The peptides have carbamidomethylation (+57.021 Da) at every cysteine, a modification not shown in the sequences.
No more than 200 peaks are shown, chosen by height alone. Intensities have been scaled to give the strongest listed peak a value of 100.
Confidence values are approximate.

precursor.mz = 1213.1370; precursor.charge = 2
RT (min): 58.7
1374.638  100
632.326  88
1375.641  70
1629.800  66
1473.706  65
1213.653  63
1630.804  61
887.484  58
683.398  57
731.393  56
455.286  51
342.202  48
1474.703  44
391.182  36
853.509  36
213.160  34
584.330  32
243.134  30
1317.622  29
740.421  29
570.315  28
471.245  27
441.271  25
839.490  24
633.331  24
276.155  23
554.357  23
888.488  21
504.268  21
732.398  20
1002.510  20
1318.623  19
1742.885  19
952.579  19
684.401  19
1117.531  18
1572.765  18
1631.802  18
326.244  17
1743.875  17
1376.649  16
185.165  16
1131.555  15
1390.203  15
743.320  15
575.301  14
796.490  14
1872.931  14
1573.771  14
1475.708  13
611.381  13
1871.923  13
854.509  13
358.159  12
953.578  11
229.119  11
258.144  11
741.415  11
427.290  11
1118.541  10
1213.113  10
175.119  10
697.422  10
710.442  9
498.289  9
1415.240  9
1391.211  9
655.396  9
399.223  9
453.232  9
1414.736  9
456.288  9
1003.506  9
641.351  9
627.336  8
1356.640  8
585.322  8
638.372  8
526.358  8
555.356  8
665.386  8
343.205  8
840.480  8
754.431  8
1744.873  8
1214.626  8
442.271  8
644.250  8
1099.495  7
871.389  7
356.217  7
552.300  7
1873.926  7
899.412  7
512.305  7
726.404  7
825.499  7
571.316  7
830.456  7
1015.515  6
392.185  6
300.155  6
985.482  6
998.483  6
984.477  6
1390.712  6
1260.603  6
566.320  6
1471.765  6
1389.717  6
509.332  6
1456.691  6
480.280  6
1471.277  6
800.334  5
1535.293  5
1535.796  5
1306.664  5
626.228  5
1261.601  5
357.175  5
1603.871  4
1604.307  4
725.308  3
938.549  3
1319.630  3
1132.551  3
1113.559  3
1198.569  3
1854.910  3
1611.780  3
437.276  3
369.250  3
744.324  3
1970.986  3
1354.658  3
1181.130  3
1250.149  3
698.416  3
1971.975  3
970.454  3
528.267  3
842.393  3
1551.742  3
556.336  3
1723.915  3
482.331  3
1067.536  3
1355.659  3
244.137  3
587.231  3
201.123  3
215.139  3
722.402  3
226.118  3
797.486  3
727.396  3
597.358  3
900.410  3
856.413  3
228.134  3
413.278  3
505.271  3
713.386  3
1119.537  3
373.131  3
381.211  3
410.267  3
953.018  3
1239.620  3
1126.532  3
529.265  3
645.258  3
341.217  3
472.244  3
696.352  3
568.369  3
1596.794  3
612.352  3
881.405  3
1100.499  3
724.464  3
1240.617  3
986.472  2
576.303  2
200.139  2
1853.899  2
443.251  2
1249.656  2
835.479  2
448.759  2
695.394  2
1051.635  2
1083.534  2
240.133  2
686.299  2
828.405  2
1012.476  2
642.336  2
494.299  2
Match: IVLEVEIGVVGGEEDGVVGAIDEK (high, 99%)
PTMs: none
Monoisotopic mass: 2424.2636 Da
Bond coverage: 21 of 23
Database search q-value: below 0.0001
Protein: Fructose-bisphosphate aldolase (fbaA, Q0RBA8)
Location: 156-179
Protein's organism: Frankia alni
Neutral mass: 2424.259 Da
Residues the ladder does not order: I1-V2, E23-K24
Fragment annotation:
ion	m/z
a2	185.165
internal-EV-28	201.123
b2	213.160
internal-LE-28	215.139
internal-VGA	228.134
internal-EV	229.119
internal-LE	243.134
internal-LE isotope	244.137
y2-18	258.144
y2	276.155
internal-EIG	300.155
b3	326.244
internal-VGAI	341.217
internal-VLE	342.202
internal-VLE isotope	343.205
internal-GAID	357.175
internal-EVE	358.159
internal-IGVV	369.250
y3	391.182
y3 isotope	392.185
internal-VEIG	399.223
a4	427.290
b4-18	437.276
internal-VLEV	441.271
internal-VLEV isotope	442.271
b4	455.286
b4 isotope	456.288
internal-LEVE	471.245
y4	504.268
y4 isotope	505.271
a5	526.358
b5	554.357
b5 isotope	555.356
y5	575.301
y5 isotope	576.303
y6	632.326
y6 isotope	633.331
b6-18	665.386
b6	683.398
b6 isotope	684.401
y7-18	713.386
y7	731.393
y7 isotope	732.398
b7	796.490
b7 isotope	797.486
y8	830.456
b8	853.509
b8 isotope	854.509
y9	887.484
y9 isotope	888.488
b9	952.579
b9 isotope	953.578
y10-17	985.482
y10	1002.510
y10 isotope	1003.506
b10	1051.635
y11	1131.555
y11 isotope	1132.551
y12	1260.603
y12 isotope	1261.601
y13	1317.622
y13 isotope	1318.623
y13 2nd isotope	1319.630
y14-18	1356.640
y14	1374.638
y14 isotope	1375.641
y14 2nd isotope	1376.649
y15-17	1456.691
y15	1473.706
y15 isotope	1474.703
y15 2nd isotope	1475.708
y16	1572.765
y16 isotope	1573.771
y17-18	1611.780
y17	1629.800
y17 isotope	1630.804
y17 2nd isotope	1631.802
y18	1742.885
y18 isotope	1743.875
y18 2nd isotope	1744.873
y19-18	1853.899
y19-17	1854.910
y19	1871.923
y19 isotope	1872.931
y19 2nd isotope	1873.926
y20	1970.986
y20 isotope	1971.975

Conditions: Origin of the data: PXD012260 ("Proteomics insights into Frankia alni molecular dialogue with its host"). Sample source (organism): Frankia alni ACN14a. The sample: strain: ACN14a. Cleavage enzyme: trypsin. Data were collected on Q Exactive.